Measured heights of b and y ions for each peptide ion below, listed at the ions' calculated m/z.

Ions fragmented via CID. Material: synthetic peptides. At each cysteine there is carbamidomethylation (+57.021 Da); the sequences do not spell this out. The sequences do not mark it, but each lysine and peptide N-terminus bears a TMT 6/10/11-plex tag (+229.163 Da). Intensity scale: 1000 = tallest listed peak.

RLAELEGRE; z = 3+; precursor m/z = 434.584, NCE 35
```
(148.060,30) "y1"
(193.639,164) "b1++"
(245.616,15) "y4++"
(250.181,60) "b2++"
(285.700,164) "b3++"
(302.158,90) "y5++"
(304.162,30) "y2"
(350.221,582) "b4++"
(361.183,1000) "y3"
(386.271,567) "b1"
(402.198,373) "y7++"
(406.763,463) "b5++"
(458.740,60) "y8++"
(471.285,1000) "b6++"
(490.226,463) "y4"
(499.355,358) "b2"
(570.393,75) "b3"
(577.846,75) "b8++"
(603.310,552) "y5"
(699.435,60) "b4"
(732.352,90) "y6"
(803.389,45) "y7"
(916.473,30) "y8"
```

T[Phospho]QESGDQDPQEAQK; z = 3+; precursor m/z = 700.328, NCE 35
```
(376.276,100) "y1"
(416.740,20) "y5++"
(465.266,240) "y6++"
(504.334,170) "y2"
(522.780,20) "y7++"
(539.243,20) "b2"
(575.371,130) "y3"
(586.809,40) "y8++"
(644.323,20) "y9++"
(668.285,1000) "b3"
(672.833,80) "y10++"
(704.414,20) "y4"
(716.349,20) "y11++"
(755.317,20) "b4"
(780.871,10) "y12++"
(832.473,10) "y5"
(927.366,20) "b6"
(929.525,30) "y6"
(1055.424,50) "b7"
(1170.451,170) "b8"
(1172.611,30) "y8"
```

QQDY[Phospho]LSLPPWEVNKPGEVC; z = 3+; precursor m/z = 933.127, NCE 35
```
(561.234,180) "y5"
(601.314,10) "b3"
(723.866,10) "y10++"
(820.919,1000) "y12++"
(844.344,20) "b4"
(877.461,60) "y13++"
(918.492,40) "y6"
(920.977,20) "y14++"
(957.428,10) "b5"
(1032.535,40) "y7"
(1044.460,10) "b6"
(1119.074,800) "b14++"
(1131.603,20) "y8"
(1156.547,20) "y17++"
(1157.544,360) "b7"
(1196.111,10) "b16++"
(1260.646,80) "y9"
(1310.167,40) "b18++"
```